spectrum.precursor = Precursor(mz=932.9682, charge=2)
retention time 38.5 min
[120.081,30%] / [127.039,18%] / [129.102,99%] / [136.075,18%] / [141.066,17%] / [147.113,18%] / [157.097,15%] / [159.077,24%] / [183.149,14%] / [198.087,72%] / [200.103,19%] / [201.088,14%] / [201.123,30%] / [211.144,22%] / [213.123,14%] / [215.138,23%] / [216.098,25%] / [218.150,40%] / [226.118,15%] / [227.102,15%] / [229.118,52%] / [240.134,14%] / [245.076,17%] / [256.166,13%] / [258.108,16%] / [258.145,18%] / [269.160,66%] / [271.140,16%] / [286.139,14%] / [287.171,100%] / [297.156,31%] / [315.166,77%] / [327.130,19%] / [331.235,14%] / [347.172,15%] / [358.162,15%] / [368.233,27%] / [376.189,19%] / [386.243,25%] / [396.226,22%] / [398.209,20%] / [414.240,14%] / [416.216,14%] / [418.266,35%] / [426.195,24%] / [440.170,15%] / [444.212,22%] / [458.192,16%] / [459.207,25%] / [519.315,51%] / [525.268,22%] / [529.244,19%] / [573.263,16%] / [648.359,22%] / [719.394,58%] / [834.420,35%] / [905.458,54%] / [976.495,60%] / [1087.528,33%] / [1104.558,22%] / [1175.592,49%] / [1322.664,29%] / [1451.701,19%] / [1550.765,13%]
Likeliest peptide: GTGVVEFAQAADAETSIAK - near certain, 99%
Theoretical neutral mass: 1863.9214 Da
Mass error: +0.2 ppm
Matched intensity: 74%
Bonds covered: 17 of 18
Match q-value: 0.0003
Order not fixed by the main ion series: G1-T2
Peak annotations:
287.171 → a4
129.102 → y1-18
315.166 → b4
198.087 → b3-18
976.495 → y10
719.394 → y7
905.458 → y9
229.118 → int. VE
519.315 → y5
1175.592 → y12
218.150 → y2
834.420 → y8
418.266 → y4
1087.528 → y11-17
297.156 → b4-18
120.081 → imm F
201.123 → y2-17
1322.664 → y13
386.243 → a5
216.098 → b3
159.077 → b2
396.226 → b5-18
525.268 → b6-18
1104.558 → y11
648.359 → y6
1451.701 → y14
376.189 → int. VEF
200.103 → int. AQ
258.145 → int. TGV
147.113 → y1
141.066 → b2-18
258.108 → int. AAD
271.140 → int. AQA
157.097 → int. GV
347.172 → int. FAQ
331.235 → y3
240.134 → int. TGV-18
414.240 → b5
201.088 → int. AE
256.166 → int. GVV
1550.765 → y15

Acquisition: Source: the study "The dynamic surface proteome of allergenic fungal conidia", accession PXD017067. Sample details: organism: Alternaria alternata; material: resting conidia. Proteolysis was carried out with trypsin. The experiment used Q Exactive as its mass spectrometer.